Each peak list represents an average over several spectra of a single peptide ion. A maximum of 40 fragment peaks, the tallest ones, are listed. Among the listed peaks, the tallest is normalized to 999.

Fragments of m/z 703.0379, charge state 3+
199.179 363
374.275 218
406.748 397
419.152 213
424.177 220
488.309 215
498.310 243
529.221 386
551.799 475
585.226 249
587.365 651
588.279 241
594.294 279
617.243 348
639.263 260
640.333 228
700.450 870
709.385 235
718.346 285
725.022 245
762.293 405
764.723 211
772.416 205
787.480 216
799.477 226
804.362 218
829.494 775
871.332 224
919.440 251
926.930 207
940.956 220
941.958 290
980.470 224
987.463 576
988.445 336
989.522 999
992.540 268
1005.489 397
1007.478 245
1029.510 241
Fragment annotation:
m/z 488.309: y4
m/z 587.365: y5
m/z 700.450: y6
m/z 829.494: y7
m/z 989.522: y8
m/z 551.799: y9++
m/z 709.385: y12++
m/z 940.956: y16++
m/z 1005.489: b9
m/z 406.748: y7-NH3++
m/z 987.463: b9-H2O
m/z 988.445: b9-NH3
m/z 199.179: a2
Best candidate: LIYEGNIDSLC[Carbamidomethyl]ELVDILK (90%)
Calculated mass: 2106.0919 Da; Bonds covered: 8 of 17; Order not shown by the fragments: Y3-N6, I7-S9, D15-K18

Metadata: The analysed material came from Zea mays. Fragmentation: CID.